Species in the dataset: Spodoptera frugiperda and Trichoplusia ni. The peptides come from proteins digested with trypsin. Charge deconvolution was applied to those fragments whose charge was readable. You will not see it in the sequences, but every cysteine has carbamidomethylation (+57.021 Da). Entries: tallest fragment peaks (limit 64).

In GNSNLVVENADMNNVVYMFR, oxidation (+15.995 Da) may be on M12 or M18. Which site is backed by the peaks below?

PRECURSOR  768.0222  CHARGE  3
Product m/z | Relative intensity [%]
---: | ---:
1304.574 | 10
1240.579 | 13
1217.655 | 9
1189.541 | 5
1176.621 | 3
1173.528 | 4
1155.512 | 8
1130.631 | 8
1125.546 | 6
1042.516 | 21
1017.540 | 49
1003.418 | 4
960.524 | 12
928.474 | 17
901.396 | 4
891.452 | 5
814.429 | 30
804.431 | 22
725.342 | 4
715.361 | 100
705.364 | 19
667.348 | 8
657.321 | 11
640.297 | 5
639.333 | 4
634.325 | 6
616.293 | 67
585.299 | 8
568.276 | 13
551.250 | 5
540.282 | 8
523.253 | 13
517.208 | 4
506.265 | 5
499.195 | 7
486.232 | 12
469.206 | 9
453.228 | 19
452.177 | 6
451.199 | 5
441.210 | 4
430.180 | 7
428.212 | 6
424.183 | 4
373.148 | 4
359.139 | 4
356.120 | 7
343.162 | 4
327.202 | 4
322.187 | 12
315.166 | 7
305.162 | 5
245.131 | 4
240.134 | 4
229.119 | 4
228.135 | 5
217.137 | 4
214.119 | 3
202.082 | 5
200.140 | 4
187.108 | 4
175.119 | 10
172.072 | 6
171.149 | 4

Modification at M12 explains y4 at 616.293, y5 at 715.361 and y6 at 814.429; modification at M18 does not. The modification resides on M12; written in full, GNSNLVVENADM[Oxidation]NNVVYMFR.

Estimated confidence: almost certain
Peak annotations:
715.361  y5
616.293  y4
814.429  y6
1042.516  y8
453.228  y3
928.474  y7
568.276  b6-NH3
1240.579  y10-CH4SO
486.232  b5
322.187  y2
1304.574  y10
175.119  y1
469.206  b5-NH3
667.348  b7-NH3
585.299  b6
315.166  int. SNL
356.120  b4-NH3
172.072  b2
1125.546  y9-CH4SO
202.082  int. NS
305.162  y2-NH3
228.135  int. NL
1189.541  y9
229.119  int. VE
327.202  int. NLV
373.148  b4
343.162  int. VEN
200.140  int. NL-CO
214.119  int. NV